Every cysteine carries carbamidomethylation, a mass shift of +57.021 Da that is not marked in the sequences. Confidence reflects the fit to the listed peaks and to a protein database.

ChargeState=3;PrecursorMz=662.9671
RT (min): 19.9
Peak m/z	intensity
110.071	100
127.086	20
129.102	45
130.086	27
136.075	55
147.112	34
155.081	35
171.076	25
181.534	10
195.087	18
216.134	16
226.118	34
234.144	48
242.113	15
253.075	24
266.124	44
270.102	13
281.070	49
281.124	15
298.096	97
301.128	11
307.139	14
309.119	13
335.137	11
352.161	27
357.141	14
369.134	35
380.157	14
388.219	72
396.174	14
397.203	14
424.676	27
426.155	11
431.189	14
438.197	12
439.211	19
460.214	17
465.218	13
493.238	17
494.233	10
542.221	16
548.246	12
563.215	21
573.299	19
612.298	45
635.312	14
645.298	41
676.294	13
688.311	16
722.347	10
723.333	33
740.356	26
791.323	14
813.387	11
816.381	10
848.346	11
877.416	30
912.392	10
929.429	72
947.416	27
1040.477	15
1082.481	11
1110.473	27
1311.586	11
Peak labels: {"immonium H": 110.071, "b2": 298.096, "immonium Y": 136.075, "y2": 234.144, "y6": 612.298, "y1-H2O": 129.102, "internal-HQ": 266.124, "b3": 369.134, "y1": 147.112, "y7-NH3": 723.333, "y8": 877.416, "b8++": 424.676, "y1-NH3": 130.086, "b10": 1110.473, "b9": 947.416, "y7": 740.356, "b5": 563.215, "y8++": 439.211, "internal-GH": 195.087, "y2-H2O": 216.134, "y9": 1040.477, "b7": 791.323, "y3": 397.203, "b6": 676.294, "a2": 270.102, "internal-YH": 301.128, "y12": 1311.586, "b4": 426.155, "a10": 1082.481, "b8": 848.346, "y7-H2O": 722.347}
Match: CHAGHLN[+0.9840]GVYHQGGTYSK
Probability correct: 0.99
Modifications: deamidation on N7; Molecular formula: C85H123N27O27S; Theoretical neutral mass: 1985.8802 Da; Mass error: -0.4 ppm; Cleavages seen: 14 of 17; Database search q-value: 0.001; Protein's organism: Mus musculus; Measured neutral mass: 1985.879 Da; Residues the ladder does not order: C1-H2, G13-T15

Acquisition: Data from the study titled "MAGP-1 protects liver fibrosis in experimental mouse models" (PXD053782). The sample derives from Mus musculus. The sample: material: liver extracellular matrix scaffold; genotype: wild type (Mfap2+/+ littermate); treatment: carbon tetrachloride (CCl4) injection; time: 8 weeks of CCl4; extract: decellularized insoluble matrix, in-solution digest. Enzyme: trypsin. Data were collected with HCD fragmentation on LTQ Orbitrap Elite.